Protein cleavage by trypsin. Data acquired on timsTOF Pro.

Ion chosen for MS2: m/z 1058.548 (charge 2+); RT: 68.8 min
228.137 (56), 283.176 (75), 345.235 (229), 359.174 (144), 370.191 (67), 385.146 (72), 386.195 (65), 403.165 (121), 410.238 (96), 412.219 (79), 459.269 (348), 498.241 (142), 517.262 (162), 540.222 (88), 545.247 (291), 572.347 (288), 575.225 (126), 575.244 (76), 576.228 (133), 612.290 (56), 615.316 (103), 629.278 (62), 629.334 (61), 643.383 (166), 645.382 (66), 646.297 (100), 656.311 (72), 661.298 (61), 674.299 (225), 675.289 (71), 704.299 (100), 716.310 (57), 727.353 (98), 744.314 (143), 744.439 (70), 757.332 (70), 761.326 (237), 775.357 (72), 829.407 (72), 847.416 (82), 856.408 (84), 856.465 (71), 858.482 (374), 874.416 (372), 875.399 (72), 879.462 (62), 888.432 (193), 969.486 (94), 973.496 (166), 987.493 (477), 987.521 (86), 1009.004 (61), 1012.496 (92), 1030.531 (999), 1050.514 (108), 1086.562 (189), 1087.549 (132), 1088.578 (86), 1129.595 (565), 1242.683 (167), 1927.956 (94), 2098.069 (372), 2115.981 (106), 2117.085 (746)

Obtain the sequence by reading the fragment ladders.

Charge 2+ and m/z 1058.548 put the neutral mass of the precursor at 2115.081 Da.

The y series goes from the C-terminus, and its starting value is water plus a proton (19.018):
y 459.269: +440.251 = an unassigned stretch
y 572.347: +113.078 = L/I
y 643.383: +71.036 = A
y 744.439: +101.056 = T
y 858.482: +114.043 = N
y 973.496: +115.014 = D
y 1030.531: +57.035 = G
y 1129.595: +99.064 = V
y 1242.683: +113.088 = L/I
End of the y ladder to MH+: 873.41 = an unassigned stretch

Start at 1.007 (a proton) and follow the b series from the N-terminus:
b 228.137: +227.130 = a gap, perhaps A + R, or L/I + N, or Q + V
b 359.174: +131.037 = M
b 545.247: +186.073 = W
b 674.299: +129.052 = E
b 761.326: +87.027 = S
b 874.416: +113.090 = L/I
b 987.493: +113.077 = L/I
b 1086.562: +99.069 = V

Partial sequence: [227.130]MWESLLVGDNTAL[440.251]. I and L are not distinguished.

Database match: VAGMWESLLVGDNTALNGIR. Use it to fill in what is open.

The gap of 227.130 is VAG, calculated 227.127.
The gap of 440.251 is NGIR, calculated 440.250.
Peptide mass: 2115.078 Da (calculated).

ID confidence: 99%
Fragment annotation:
ion	m/z
y_4	459.27
y_5	572.35
y_6	643.38
y_7	744.44
y_8	858.48
y_9	973.50
y_10	1030.53
y_11	1129.60
y_12	1242.68
y_16(2+)	879.46
y_19(2+)	1009.00
b_3	228.14
b_4	359.17
b_5	545.25
b_6	674.30
b_7	761.33
b_8	874.42
b_9	987.49
b_10	1086.56
y_18-18	1927.96
b_8-18	856.41
b_9-18	969.49
a_5	517.26
a_6	646.30